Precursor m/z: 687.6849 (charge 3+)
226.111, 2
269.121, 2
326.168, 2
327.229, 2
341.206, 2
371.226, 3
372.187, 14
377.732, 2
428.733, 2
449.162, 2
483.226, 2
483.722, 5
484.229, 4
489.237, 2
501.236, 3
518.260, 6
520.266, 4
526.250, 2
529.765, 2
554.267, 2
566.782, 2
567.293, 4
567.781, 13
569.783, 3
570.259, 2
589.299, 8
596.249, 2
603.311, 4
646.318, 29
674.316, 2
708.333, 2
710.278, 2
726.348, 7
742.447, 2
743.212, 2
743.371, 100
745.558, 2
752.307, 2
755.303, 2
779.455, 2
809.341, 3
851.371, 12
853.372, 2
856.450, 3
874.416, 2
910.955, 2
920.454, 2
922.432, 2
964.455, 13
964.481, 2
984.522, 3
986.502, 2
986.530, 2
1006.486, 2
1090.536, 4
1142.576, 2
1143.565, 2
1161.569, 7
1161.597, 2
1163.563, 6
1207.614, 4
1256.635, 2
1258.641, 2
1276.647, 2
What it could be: no peptide assigned
Neutral mass: 2060.033 Da

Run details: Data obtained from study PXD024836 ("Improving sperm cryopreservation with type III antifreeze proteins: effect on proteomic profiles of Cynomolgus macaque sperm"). Recorded for this sample: organism: Macaca fascicularis; material: sperm. The peptides result from digestion with trypsin. Acquisition instrument: timsTOF Pro.